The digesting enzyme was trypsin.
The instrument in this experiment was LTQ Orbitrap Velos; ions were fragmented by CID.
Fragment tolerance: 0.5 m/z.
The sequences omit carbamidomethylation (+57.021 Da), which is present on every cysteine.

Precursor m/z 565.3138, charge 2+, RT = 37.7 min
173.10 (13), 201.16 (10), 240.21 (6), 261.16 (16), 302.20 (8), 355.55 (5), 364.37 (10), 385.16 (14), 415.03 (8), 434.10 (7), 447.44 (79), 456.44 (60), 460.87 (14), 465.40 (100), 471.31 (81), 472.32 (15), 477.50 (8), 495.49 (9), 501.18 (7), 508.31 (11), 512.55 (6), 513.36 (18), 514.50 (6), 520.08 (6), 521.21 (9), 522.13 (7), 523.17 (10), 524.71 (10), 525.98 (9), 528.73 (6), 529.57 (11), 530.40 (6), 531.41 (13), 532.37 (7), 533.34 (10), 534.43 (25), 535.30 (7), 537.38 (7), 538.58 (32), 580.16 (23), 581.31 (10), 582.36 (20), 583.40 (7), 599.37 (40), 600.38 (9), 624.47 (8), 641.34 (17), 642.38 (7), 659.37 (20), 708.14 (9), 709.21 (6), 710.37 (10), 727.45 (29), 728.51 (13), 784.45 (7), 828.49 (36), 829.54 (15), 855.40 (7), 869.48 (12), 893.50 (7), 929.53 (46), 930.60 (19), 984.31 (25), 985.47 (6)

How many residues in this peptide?
11 residues in total.

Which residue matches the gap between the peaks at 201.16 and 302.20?
The spacing of 101.04 matches threonine (T), whose residue mass is 101.05.

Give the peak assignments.
y3 261.16, y5 471.31, y6 599.37, y7 727.45, y7^2+ 364.37, y8 828.49, y9 929.53, y9^2+ 465.40, b2 201.16, b3 302.20, b5 531.41, b6 659.37, b8 869.48, y6-17 582.36, y7-17 710.37, y9-18^2+ 456.44, b4-18 385.16, b6-18 641.34, a2 173.10, y5 isotope 472.32, y6-17 isotope 583.40, y6 isotope 600.38, y7 isotope 728.51, y8 isotope 829.54, y9 isotope 930.60

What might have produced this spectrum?
SLTTQQPLGGK
Estimated confidence: very high, 99%

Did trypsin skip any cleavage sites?
No.

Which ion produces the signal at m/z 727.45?
The ion y7 gives the peak at m/z 727.45; it corresponds to the last 7 residues (QQPLGGK), charge 1+.

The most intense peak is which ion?
It is y9^2+ at m/z 465.40: the last 9 residues (TTQQPLGGK), charge 2+.